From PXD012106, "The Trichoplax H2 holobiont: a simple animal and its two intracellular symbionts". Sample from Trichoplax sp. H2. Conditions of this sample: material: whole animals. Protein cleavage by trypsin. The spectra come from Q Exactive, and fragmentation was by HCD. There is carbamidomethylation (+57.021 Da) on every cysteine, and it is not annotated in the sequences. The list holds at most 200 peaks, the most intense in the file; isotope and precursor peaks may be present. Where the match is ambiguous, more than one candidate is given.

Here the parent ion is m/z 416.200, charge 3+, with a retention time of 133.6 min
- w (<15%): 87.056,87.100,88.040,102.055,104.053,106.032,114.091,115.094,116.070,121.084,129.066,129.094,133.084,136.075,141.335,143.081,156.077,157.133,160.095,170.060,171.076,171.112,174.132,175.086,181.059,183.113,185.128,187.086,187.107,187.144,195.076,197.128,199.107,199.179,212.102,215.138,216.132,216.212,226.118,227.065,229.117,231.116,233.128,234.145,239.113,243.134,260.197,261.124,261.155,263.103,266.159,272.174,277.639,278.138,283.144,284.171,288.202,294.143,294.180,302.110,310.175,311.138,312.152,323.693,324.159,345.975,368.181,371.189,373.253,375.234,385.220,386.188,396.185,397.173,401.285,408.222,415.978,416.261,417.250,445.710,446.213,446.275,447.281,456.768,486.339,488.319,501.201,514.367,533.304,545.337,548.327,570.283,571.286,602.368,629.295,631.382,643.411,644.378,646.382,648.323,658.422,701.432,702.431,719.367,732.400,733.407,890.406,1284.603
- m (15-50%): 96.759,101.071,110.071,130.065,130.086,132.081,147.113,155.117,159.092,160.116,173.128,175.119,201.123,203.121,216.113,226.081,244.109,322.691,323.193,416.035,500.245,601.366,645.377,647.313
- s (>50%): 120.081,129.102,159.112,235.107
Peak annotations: 120.081: immonium F; 129.102: y1-18; 159.092: immonium W; 110.071: immonium H; 147.113: y1; 647.313: y5; 500.245: y4; 130.086: y1-17; 101.071: a1; 226.081: b2-18; 160.095: immonium W+i; 648.323: y5+i; 284.171: y2; 385.220: y3; 396.185: b4-18; 88.040: immonium D; 227.065: b2-17; 266.159: y2-18; 324.159: y5(2+); 890.406: y7; 445.710: y7(2+); 121.084: immonium F+i; 446.213: y7(2+)+i; 397.173: b4-17
Interpretation: QDIGWFDTHK
Conf.: 0.99
Chemical formula: C57H79N15O17
Matched intensity: 29%
Bond coverage: 6 of 9
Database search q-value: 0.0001
Source protein: Uncharacterized protein (TRIADDRAFT_54423, B3RRZ8)
Neutral mass: 1245.578 Da